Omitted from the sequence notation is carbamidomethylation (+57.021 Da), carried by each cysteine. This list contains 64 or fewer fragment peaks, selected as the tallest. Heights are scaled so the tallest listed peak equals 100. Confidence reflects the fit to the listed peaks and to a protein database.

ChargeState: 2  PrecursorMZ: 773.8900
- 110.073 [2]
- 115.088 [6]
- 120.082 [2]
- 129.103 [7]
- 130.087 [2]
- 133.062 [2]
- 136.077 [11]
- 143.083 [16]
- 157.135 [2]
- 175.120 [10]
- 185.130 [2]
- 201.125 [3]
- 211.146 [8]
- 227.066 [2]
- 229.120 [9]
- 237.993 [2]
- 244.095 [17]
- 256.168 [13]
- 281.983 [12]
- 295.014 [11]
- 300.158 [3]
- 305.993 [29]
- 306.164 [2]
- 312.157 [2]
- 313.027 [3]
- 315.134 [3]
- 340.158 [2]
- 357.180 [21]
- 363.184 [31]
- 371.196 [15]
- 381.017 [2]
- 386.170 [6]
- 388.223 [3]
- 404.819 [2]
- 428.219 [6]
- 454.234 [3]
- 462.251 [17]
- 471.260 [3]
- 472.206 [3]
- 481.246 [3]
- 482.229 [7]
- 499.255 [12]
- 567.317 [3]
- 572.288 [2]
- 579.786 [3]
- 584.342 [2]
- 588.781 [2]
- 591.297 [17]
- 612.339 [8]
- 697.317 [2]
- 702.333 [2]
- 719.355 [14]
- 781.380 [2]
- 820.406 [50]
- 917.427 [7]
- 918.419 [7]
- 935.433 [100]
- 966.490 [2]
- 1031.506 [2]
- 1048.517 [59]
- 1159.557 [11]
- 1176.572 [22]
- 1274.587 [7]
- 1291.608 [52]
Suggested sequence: [Carbamyl]-AIDRLDTQEVGMR
Est. probability: 99%
Lower-ranked matches: n/a
Modified residues: carbamylation on the N-terminus
Molecular formula: C62H107N21O23S
Monoisotopic mass: 1545.7569 Da
Protein: BAH and coiled-coil domain-containing protein 1 (BAHCC1, Q9P281)
Protein's organism: Homo sapiens
Measured neutral mass: 1545.765 Da
Residues whose order the peaks leave open: A1-R4
Labelled peaks:
| m/z | ion |
|---|---|
| 175.12 | y1 |
| 306.16 | y2 |
| 363.18 | y3 |
| 462.25 | y4 |
| 591.30 | y5 |
| 719.36 | y6 |
| 820.41 | y7 |
| 935.43 | y8 |
| 1048.52 | y9 |
| 702.33 | y6-NH3 |
| 917.43 | y8-H2O |
| 201.13 | internal ID-CO |
| 229.12 | internal ID |
| 357.18 | internal QEV |

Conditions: Organism(s): Homo sapiens. The experiment used HCD for fragmentation.